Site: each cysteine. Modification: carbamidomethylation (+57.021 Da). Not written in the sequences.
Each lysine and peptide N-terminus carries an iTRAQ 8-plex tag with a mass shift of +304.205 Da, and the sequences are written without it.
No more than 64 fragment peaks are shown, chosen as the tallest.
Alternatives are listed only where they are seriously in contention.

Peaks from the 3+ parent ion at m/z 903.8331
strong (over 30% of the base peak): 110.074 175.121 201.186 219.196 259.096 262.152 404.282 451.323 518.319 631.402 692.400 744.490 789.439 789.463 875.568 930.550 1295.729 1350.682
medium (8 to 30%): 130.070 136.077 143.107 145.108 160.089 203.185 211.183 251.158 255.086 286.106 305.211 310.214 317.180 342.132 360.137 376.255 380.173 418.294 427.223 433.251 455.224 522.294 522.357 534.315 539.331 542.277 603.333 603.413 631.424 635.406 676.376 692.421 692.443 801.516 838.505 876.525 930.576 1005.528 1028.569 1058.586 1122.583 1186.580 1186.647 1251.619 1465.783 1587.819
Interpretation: VNLIGEHIDYEGYSVLPM(+15.99)AIR, 0.99
Modifications: oxidation on M18 | Error: +23.0 ppm | Matched intensity: 31% | Bonds covered: 12 of 20 | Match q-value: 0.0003 | Stretches of unproven order: I8-D9, G12-L16, P17-I20
Peak labels: {"110.074": "immonium H", "1295.729": "b9", "930.550": "b6", "631.402": "b3", "404.282": "b1", "175.121": "y1", "518.319": "b2", "744.490": "b4", "136.077": "immonium Y", "305.211": "intact tag", "1122.583": "y10", "603.413": "a3", "534.315": "b7^2", "801.516": "b5", "539.331": "y5-CH4SO", "1587.819": "b11", "1251.619": "y11", "603.333": "y5"}

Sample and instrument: Material from Arachis hypogaea was analysed. Digestion enzyme: trypsin. The mass spectrometer used for acquisition was TripleTOF 5600.